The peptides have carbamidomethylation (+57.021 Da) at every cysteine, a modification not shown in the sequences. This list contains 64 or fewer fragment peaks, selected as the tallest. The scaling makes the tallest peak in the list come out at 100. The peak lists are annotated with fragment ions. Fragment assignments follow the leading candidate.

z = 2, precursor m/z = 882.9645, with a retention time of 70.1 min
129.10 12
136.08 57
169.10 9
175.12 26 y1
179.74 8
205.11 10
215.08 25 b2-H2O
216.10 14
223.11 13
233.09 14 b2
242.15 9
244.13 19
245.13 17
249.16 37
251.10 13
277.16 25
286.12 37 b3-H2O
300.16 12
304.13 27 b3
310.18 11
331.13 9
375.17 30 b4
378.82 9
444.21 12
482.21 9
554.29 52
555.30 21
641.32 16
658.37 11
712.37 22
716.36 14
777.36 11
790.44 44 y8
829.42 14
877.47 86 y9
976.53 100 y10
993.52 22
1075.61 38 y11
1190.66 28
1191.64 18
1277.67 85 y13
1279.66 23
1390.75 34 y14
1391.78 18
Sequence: MTAALSDVVSGSVTTAVR 0.99
PTMs: none
Calculated mass: 1763.9087 Da
Cleavages seen: 9 of 17
Protein match: DhaL domain-containing protein (SP_0443, A0A0H2UNS2)
Taxon: Streptococcus pneumoniae
Precursor neutral mass: 1763.914 Da
Order not shown by the fragments: M1-T2, S6-D7, G11-V17

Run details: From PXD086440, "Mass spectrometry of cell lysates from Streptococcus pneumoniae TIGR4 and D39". The study's record names Streptococcus pneumoniae TIGR4 and Streptococcus pneumoniae D39. The sample: strain: TIGR4; genotype: wild type; material: cell lysate; extract: size-exclusion fractions 4-5, >10 kDa, SDS-PAGE band. Proteolysis: trypsin. Tandem mass spectra were obtained on Q Exactive HF.